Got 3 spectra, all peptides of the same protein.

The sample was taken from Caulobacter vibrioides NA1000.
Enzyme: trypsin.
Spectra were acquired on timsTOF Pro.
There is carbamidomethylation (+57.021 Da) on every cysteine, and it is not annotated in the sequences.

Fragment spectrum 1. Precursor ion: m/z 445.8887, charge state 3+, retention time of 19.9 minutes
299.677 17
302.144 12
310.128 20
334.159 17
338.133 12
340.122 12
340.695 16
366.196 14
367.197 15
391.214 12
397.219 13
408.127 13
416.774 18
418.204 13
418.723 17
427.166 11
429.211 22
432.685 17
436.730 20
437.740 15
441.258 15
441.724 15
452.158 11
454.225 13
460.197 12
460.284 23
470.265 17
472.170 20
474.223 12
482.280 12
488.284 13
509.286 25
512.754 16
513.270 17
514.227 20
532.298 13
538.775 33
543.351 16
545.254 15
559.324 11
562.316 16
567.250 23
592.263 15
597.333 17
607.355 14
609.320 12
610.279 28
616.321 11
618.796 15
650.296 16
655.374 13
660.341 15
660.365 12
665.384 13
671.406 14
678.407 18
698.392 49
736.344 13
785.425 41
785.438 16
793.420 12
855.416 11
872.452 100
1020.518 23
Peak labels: 460.28: y4 | 698.39: y6 +TH | 785.43: y7 +S | 872.45: y8 +S | 436.73: y8²⁺ | 538.78: y10²⁺ +GF | 618.80: y11²⁺ +C | 340.70: y6-H2O²⁺ | 855.42: y8-NH3 | 610.28: y11-NH3²⁺ | 452.16: internal CGFS
Suggested sequence: VCGFSSTHTALR, secure, 99%

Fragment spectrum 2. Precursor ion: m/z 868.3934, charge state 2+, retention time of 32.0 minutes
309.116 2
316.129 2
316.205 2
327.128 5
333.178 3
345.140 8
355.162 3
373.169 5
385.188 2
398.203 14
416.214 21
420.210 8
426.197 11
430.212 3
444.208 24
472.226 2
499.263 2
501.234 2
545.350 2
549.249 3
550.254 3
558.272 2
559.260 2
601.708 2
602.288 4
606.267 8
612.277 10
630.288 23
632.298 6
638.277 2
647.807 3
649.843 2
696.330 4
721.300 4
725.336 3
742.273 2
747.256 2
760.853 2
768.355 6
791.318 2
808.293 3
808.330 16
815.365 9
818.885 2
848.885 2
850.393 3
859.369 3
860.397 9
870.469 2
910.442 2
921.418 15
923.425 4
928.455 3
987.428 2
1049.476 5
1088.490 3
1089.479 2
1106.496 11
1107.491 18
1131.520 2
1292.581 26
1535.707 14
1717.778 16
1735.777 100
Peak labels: 333.18: y3 +EGK | 420.21: y4 +S | 549.25: y5 +E | 606.27: y6 +G | 721.30: y7 +D | 808.33: y8 +S | 921.42: y9 +L | 1049.48: y10 +Q | 1106.50: y11 +G | 1292.58: y12 +W | 696.33: y13²⁺ +V | 1535.71: y15 +SG | 768.36: y15²⁺ | 345.14: b4 | 444.21: b5 +V | 630.29: b6 +W | 815.37: b8 +GQ | 928.46: b9 +L | 1088.49: y11-H2O | 1089.48: y11-NH3 | 638.28: y12-NH3²⁺ | 327.13: b4-H2O | 426.20: b5-H2O | 612.28: b6-H2O | 910.44: b9-H2O | 416.21: a5 | 1735.78: precursor
Suggested sequence: EASGVWGQLSDGESEGK, secure, 99%

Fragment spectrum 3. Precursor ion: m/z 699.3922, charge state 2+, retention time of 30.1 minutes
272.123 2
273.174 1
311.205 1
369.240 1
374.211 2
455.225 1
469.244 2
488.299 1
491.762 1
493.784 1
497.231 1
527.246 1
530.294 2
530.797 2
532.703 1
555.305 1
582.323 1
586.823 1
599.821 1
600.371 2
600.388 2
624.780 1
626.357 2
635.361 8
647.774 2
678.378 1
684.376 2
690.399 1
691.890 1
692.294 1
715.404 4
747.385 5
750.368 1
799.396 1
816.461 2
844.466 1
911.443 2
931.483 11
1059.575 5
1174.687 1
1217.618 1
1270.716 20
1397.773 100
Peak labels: 374.21: y4 | 600.39: y6 +IL | 715.40: y7 +D | 816.46: y8 +T | 931.48: y9 +D | 1059.58: y10 +K | 530.29: y10²⁺ | 635.36: y12²⁺ +PL | 582.32: b6 | 626.36: y12-H2O²⁺ | 1397.77: precursor | 530.80: y10²⁺+i
Suggested sequence: GAPLKDTDILGAAR, secure, 99%

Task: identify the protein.
DUF3052 domain-containing protein (CCNA_02657, A0A0H3CB58).

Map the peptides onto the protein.
EASGVWGQLSDGESEGK (4-20), GAPLKDTDILGAAR (158-171), VCGFSSTHTALR (180-191).

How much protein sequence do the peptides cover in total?
43 of 198 residues, which is 22%.